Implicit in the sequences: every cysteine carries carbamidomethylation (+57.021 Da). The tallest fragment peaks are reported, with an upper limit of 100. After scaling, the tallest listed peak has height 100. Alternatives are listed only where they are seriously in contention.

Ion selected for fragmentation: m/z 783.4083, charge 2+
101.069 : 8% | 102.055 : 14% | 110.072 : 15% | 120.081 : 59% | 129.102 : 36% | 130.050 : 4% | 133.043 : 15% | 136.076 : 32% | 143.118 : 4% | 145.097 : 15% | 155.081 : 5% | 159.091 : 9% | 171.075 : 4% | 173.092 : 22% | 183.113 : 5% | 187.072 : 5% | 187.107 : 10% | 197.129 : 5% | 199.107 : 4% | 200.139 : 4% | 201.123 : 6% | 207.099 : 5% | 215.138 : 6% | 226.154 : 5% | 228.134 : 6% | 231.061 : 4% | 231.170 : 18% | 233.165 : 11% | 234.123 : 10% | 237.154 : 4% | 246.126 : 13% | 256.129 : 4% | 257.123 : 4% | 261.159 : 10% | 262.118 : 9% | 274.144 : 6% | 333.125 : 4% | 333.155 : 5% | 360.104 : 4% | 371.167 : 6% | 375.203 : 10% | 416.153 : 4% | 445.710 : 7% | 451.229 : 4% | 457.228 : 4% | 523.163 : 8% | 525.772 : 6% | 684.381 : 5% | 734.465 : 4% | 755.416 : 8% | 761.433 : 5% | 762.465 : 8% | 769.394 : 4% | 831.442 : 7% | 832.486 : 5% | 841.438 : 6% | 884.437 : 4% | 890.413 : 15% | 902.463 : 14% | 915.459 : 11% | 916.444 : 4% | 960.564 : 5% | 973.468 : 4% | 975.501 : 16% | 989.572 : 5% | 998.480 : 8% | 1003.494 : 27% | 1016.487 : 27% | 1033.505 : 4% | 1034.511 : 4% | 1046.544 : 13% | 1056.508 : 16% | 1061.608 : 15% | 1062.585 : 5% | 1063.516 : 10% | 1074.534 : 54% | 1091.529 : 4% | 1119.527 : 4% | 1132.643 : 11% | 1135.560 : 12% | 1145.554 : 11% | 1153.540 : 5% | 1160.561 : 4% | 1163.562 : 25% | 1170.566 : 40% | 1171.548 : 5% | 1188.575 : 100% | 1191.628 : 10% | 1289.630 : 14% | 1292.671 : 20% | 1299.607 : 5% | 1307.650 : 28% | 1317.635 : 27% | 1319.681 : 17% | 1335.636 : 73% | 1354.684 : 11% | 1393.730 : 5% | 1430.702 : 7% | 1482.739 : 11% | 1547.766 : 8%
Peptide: TATCATQRLANFLV
How sure: secure, 99%
Runners-up: none found
Formula: C67H112N20O21S
Calculated mass: 1564.8032 Da
Explained intensity: 54%
Protein: Islet amyloid polypeptide (Iapp, P12968)
Residues: 41-54
Species: Mus musculus
Observed mass: 1564.802 Da
Order not fixed by the main ion series: T1-A2, Q7-R8, L13-V14
Fragment ions:
231.170  y2
960.564  y8
1061.608  y9
1132.643  y10
1292.671  y11
1393.730  y12
173.092  b2
890.413  b8
445.710  b8++
1003.494  b9
1074.534  b10
1188.575  b11
1335.636  b12
155.081  b2-H2O
256.129  b3-H2O
416.153  b4-H2O
1170.566  b11-H2O
1171.548  b11-NH3
1317.635  b12-H2O
1430.702  b13-H2O
145.097  a2
975.501  a9
1046.544  a10
1307.650  a12
233.165  internal FL-CO
234.123  internal NF-CO
261.159  internal FL
262.118  internal NF
333.155  internal ANF
375.203  internal NFL
120.081  Imm-F
133.043  Imm-C(cam)

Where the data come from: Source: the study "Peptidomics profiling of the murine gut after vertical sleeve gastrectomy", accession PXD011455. The sample derives from Mus musculus. Experimental condition: extract: 80% acetonitrile supernatant, HLB solid phase extraction, reduced and alkylated peptides. Protease: none. The peptides were measured on Q Exactive.